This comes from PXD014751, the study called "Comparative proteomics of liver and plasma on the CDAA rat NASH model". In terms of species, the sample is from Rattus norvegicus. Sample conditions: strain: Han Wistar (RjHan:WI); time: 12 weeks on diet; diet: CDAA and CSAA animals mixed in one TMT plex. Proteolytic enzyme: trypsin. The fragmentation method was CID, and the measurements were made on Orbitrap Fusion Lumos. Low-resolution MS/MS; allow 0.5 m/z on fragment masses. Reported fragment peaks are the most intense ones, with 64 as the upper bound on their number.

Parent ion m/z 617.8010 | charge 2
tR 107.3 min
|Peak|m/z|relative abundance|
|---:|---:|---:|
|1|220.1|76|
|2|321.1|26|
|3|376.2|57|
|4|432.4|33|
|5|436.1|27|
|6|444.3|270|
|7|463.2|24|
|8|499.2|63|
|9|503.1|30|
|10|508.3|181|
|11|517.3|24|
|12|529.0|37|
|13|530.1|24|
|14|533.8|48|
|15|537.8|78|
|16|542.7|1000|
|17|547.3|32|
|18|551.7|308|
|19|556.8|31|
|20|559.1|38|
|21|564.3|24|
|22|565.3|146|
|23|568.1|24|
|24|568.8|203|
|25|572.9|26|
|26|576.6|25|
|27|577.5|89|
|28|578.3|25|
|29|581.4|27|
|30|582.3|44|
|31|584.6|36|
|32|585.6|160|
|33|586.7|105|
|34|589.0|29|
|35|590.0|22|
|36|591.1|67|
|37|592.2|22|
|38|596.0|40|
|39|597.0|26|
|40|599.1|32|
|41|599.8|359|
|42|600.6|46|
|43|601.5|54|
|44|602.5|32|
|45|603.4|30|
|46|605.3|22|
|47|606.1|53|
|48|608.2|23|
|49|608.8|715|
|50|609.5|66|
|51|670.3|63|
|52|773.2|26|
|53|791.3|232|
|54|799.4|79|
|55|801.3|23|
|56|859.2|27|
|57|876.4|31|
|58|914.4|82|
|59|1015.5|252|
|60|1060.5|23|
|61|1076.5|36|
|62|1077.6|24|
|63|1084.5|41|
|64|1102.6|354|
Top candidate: (tmt)-TLPEEDTSN
Confidence: firm
Close rivals: none found
Chemical formula: C48[13C]4H84N11[15N]O22 | Monoisotopic mass: 1233.5928 Da | Bonds covered: 6 of 8 | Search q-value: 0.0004 | Taxon: Rattus norvegicus | Precursor neutral mass: 1233.587 Da | Peptide ends: one end was not made by the enzyme
Peak identities: y2+ at 220.1, y3+ at 321.1, y4+ at 436.1, y5+ at 565.3, y7+ at 791.3, b2+ at 444.3, b4+ at 670.3, b5+ at 799.4, b6+ at 914.4, b7+ at 1015.5, b8+ at 1102.6, y5-H2O+ at 547.3, y7-H2O+ at 773.2, b8-H2O+ at 1084.5, parent-H2O++ at 608.8